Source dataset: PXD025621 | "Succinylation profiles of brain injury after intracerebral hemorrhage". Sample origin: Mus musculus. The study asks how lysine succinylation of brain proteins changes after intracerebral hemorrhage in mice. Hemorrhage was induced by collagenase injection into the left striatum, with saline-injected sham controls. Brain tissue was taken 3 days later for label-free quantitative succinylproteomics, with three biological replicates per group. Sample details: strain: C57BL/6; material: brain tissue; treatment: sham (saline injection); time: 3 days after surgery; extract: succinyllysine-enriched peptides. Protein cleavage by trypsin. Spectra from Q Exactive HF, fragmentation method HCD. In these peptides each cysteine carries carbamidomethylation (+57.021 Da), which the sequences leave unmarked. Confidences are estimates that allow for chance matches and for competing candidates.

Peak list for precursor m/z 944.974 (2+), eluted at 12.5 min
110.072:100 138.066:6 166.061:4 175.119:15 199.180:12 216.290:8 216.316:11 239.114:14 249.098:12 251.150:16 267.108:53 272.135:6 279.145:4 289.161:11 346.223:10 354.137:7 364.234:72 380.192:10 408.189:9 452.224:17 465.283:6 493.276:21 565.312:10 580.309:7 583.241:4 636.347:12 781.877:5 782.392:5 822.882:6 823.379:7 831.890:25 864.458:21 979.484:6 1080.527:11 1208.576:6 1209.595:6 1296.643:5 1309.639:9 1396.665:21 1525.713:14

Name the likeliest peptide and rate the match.
ILHESTQTDK(succ)ALYNR
Estimated confidence: confident
Alternative assignments: none in contention

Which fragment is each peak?
- 110.072: H immonium
- 364.234: b3+
- 267.108: internal HE
- 831.890: y13++
- 1396.665: y11+
- 493.276: b4+
- 864.458: y6+
- 452.224: y3+
- 251.150: internal LH
- 175.119: y1+
- 239.114: internal HE-CO
- 1525.713: y12+
- 636.347: y5+
- 199.180: a2+
- 249.098: internal HE-H2O
- 289.161: y2+
- 1080.527: y8+
- 380.192: internal LHE
- 346.223: b3-H2O+
- 565.312: y4+
- 1309.639: y10+
- 580.309: b5+
- 823.379: y13-NH3++
- 979.484: y7+
- 272.135: y2-NH3+
- 465.283: a4+
- 822.882: y13-H2O++

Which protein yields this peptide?
Monofunctional C1-tetrahydrofolate synthase, mitochondrial (Mthfd1l, Q3V3R1), residues 506 to 520.

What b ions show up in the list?
b3, b4 and b5.

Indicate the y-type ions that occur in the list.
y1, y2, y3, y4, y5, y6, y7, y8, y10, y11, y12 and y13.

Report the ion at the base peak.
Identity of m/z 110.072: H immonium - the immonium ion of histidine.